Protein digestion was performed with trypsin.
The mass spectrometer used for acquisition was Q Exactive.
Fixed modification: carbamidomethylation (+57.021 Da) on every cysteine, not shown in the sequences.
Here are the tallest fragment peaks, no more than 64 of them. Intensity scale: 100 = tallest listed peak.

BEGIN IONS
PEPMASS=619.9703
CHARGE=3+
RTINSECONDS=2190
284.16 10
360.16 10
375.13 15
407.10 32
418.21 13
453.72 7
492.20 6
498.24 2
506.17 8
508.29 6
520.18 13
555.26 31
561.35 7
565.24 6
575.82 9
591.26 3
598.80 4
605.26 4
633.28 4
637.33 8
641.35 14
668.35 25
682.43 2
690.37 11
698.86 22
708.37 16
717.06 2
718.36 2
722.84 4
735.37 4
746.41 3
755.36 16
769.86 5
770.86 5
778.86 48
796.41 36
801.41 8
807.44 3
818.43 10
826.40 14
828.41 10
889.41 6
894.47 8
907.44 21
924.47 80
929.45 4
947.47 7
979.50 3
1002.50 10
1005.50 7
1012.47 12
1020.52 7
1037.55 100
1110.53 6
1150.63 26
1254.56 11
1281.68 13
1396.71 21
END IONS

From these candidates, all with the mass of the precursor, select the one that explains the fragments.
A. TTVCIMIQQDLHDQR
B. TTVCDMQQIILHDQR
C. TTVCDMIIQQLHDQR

C, i.e. TTVCDMIIQQLHDQR. The b and y ion matches total 8 for A, 11 for B and 13 for C.

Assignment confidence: very strong
Assignments:
360.16 → internal DMI
418.21 → y_3
506.17 → internal VCDM
555.26 → y_4
575.82 → y_9^2
668.35 → y_5
698.86 → y_11^2
778.86 → y_12^2
796.41 → y_6
828.41 → y_13^2
907.44 → y_7-17
924.47 → y_7
929.45 → parent^2
1020.52 → y_8-17
1037.55 → y_8
1150.63 → y_9
1281.68 → y_10
1396.71 → y_11